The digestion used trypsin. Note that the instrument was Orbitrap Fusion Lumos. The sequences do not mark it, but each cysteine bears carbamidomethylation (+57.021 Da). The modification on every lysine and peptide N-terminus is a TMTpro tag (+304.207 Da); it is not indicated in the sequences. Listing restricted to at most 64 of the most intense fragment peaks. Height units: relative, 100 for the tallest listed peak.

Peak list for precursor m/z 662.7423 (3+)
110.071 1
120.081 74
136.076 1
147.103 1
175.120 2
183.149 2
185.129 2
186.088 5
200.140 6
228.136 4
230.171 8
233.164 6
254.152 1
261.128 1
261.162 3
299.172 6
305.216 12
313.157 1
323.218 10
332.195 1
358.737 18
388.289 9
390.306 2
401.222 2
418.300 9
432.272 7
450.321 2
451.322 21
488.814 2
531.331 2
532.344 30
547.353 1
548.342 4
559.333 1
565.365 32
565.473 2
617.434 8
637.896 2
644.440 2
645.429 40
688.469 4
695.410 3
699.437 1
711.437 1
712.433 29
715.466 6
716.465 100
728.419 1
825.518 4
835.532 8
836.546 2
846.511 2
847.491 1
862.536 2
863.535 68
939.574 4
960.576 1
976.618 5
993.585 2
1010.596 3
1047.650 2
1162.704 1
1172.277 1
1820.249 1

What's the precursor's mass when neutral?
(m/z − 1.00728) × 3 = 1985.205 Da.

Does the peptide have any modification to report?
Negative.

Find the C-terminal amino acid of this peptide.
The residue is lysine (K).

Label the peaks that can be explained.
- imm(F), 120.08
- internal-LA, 185.13
- internal-AN, 186.09
- internal-NL-CO, 200.14
- internal-NL, 228.14
- internal-FI-CO, 233.16
- internal-FI, 261.16
- internal-NLA, 299.17
- intact tag, 305.22
- a1, 390.31
- b1, 418.30
- y1, 451.32
- b2, 532.34
- y2-H2O, 547.35
- y2-NH3, 548.34
- y2, 565.37
- a3, 617.43
- b3, 645.43
- a4, 688.47
- y3-NH3, 695.41
- b4-NH3, 699.44
- y3, 712.43
- b4, 716.47
- y4, 825.52
- b5-NH3, 846.51
- b5, 863.54
- b6, 976.62
- y6, 1010.60
- b7, 1047.65

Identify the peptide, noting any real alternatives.
* LNLAFIANLFNK	0.99